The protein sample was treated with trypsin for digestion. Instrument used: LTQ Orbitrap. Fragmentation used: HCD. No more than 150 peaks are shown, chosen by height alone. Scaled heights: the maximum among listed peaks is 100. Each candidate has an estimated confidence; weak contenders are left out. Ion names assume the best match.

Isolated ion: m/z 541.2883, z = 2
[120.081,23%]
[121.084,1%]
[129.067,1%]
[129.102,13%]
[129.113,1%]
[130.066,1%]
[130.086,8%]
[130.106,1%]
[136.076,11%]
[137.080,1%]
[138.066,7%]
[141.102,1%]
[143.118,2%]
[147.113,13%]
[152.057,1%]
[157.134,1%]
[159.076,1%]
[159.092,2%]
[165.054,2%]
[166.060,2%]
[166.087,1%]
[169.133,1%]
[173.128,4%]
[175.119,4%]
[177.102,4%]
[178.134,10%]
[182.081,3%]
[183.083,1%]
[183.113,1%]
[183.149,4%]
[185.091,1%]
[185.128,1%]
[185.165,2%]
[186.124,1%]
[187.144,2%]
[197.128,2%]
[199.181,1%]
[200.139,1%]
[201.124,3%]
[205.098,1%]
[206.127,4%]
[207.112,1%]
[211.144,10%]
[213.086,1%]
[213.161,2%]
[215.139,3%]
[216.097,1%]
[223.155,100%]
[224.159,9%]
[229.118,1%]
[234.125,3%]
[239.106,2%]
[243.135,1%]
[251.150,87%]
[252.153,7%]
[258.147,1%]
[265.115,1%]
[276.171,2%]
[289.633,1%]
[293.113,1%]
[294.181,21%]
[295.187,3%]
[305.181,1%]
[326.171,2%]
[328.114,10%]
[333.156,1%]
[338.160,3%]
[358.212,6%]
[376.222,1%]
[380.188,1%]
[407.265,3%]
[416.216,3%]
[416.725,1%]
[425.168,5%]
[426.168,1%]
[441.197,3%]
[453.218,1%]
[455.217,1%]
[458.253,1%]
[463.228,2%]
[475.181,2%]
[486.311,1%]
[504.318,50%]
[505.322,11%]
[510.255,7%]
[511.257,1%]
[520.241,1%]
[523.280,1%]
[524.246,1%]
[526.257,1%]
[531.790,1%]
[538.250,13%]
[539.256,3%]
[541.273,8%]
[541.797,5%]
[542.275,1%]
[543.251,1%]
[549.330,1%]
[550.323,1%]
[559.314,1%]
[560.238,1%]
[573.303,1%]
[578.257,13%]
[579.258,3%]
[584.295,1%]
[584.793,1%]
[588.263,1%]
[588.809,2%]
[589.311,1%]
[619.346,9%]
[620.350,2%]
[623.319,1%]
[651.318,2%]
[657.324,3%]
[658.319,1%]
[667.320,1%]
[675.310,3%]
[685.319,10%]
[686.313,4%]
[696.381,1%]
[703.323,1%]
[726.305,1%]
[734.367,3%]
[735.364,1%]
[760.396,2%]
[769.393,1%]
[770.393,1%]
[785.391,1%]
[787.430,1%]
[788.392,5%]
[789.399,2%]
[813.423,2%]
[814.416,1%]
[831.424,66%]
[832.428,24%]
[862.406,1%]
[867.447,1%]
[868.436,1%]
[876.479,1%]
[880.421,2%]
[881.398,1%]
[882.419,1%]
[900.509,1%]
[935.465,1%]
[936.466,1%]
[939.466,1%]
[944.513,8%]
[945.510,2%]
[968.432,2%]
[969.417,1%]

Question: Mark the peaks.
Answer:
* 147.113 = y1 +K
* 294.181 = y2 +F
* 407.265 = y3 +L
* 504.318 = y4 +P
* 619.346 = y5 +D
* 734.367 = y6 +N(+0.98)
* 831.424 = y7 +P
* 416.216 = y7++
* 944.513 = y8 +L
* 251.150 = b2 +HL
* 463.228 = b4 +PN(+0.98)
* 578.257 = b5 +D
* 289.633 = b5++
* 675.310 = b6 +P
* 338.160 = b6++
* 788.392 = b7 +L
* 935.465 = b8 +F
* 129.102 = y1-H2O
* 130.086 = y1-NH3
* 276.171 = y2-H2O
* 486.311 = y4-H2O
* 223.155 = a2
* 760.396 = a7
* 183.149 = LP-CO internal
* 185.091 = PN(+0.98)-CO internal
* 211.144 = LP internal
* 213.086 = PN(+0.98) internal
* 326.171 = LPN(+0.98) internal
* 328.114 = PN(+0.98)D internal
* 358.212 = PLF internal
* 425.168 = PN(+0.98)DP internal
* 441.197 = LPN(+0.98)D internal
* 538.250 = PN(+0.98)DPL internal
* 685.319 = PN(+0.98)DPLF internal
* 120.081 = immonium F
* 121.084 = immonium F isotope
* 224.159 = a2 isotope
* 252.153 = b2 isotope
* 295.187 = y2 isotope
* 426.168 = PN(+0.98)DP internal isotope
* 505.322 = y4 isotope
* 539.256 = PN(+0.98)DPL internal isotope
* 579.258 = b5 isotope
* 620.350 = y5 isotope
* 735.364 = y6 isotope
* 789.399 = b7 isotope
* 832.428 = y7 isotope
* 936.466 = b8 isotope
* 945.510 = y8 isotope

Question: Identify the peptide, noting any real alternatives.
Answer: HLPN(+0.98)DPLFK
Assignment confidence: secure, 99%
Close rivals: none found

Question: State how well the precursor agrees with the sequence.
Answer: The calculated m/z comes out at 541.2875, for an error of +1.5 ppm.

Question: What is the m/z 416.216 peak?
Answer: The signal at m/z 416.216 is annotated y7++: the last 7 residues (PNDPLFK), charge 2+.

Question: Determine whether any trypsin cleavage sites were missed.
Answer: No missed sites.

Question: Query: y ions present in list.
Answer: y1, y2, y3, y4, y5, y6, y7 and y8.